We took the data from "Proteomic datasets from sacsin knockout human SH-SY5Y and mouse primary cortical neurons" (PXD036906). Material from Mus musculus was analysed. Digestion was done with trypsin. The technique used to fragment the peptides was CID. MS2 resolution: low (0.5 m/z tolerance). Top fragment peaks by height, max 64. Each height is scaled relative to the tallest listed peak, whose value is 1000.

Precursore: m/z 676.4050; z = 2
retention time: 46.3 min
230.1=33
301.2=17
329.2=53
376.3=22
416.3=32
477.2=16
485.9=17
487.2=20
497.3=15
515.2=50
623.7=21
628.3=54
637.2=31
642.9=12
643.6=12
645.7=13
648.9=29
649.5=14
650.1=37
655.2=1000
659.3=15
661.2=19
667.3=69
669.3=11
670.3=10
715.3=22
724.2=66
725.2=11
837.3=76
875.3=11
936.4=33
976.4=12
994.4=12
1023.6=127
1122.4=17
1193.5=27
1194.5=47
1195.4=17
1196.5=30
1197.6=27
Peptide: [TMT6plex]-VSVLSC[Carbamidomethyl]TK[TMT6plex] (prob. 0.99)
Mass error: +0.6 ppm | Share of listed intensity explained: 31% | Bond coverage: 6 of 7 | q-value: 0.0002 | From protein: CUB and Sushi multiple domains 2 (Csmd2, V9GX34) | Residues: 3113-3120 | Measured neutral mass: 1350.795 Da
Assigned peaks:
329.2 b1
376.3 y1
416.3 b2
487.2 a3
515.2 b3
628.3 b4
637.2 y3
667.3 parent-H2O++
715.3 b5
724.2 y4
725.2 y4 isotope
837.3 y5
936.4 y6
1023.6 y7